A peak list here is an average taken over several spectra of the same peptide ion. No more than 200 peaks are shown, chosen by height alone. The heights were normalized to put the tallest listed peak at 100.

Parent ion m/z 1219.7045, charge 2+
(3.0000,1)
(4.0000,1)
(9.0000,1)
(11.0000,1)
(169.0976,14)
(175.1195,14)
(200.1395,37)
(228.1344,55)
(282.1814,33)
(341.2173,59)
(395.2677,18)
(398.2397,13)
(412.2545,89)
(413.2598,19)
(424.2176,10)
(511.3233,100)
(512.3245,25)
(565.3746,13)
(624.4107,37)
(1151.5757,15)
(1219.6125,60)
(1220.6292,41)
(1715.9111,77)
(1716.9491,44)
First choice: NILAVIVPALLVAGTANAAEIYNK
Conf.: good, 90%
Close rivals: none close
PTMs: none
Molecular formula: C112H188N28O32
Calculated mass: 2437.3944 Da
Matched intensity: 78%
Source protein: Outer membrane porin F (ompF, P02931)
Location: 5-28
Protein's organism: Escherichia coli
Fragment annotation: 169.0976 is int PA, 200.1395 is a2, 228.1344 is b2, 282.1814 is int PAL, 341.2173 is b3, 395.2677 is int PALL, 412.2545 is b4, 413.2598 is b4 iso1, 424.2176 is y3, 511.3233 is b5, 512.3245 is b5 iso1, 565.3746 is int PALLVA, 624.4107 is b6, 1151.5757 is y11, 1715.9111 is y17

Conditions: Sample species: Escherichia coli. Ion dissociation was performed by HCD.